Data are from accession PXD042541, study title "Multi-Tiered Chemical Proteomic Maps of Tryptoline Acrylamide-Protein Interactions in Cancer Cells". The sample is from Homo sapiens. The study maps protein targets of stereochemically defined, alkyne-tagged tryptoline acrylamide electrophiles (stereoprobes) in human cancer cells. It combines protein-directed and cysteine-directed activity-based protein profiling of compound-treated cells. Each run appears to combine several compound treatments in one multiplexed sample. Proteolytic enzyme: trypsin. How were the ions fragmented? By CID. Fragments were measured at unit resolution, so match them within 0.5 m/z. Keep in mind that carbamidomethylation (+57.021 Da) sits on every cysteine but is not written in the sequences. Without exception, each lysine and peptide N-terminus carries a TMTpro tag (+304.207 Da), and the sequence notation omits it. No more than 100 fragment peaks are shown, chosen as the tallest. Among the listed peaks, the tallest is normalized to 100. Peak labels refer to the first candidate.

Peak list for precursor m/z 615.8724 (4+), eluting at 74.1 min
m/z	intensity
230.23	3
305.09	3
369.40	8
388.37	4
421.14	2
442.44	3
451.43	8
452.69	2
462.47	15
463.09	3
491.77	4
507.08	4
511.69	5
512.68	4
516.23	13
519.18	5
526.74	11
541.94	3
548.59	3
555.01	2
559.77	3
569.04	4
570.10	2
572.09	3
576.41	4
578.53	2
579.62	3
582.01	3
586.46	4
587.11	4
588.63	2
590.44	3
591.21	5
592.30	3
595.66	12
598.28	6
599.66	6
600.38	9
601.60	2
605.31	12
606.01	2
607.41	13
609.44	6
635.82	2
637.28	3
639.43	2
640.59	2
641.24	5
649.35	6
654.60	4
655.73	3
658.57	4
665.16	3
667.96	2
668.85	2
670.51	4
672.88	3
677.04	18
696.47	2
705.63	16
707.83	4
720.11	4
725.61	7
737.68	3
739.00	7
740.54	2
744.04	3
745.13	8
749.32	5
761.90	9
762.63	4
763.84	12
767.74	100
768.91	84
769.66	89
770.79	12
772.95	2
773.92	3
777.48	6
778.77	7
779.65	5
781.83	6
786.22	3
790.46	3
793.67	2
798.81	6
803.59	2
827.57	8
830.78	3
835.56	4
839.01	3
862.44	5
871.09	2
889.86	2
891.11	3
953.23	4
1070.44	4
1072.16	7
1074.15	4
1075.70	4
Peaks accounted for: {"451.43": "y1", "462.47": "b3^2", "526.74": "y6^2", "607.41": "y2", "705.63": "b7^2", "769.66": "y10^2"}
Candidate: KADVEEEFLALRK
Confidence: high, 99%
Chemical formula: C93[13C]21H189N21[15N]6O31
Precursor mass error: +1.4 ppm
Matched intensity: 20%
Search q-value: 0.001
Source protein: Proliferation marker protein Ki-67 (MKI67, P46013)
Protein's organism: Homo sapiens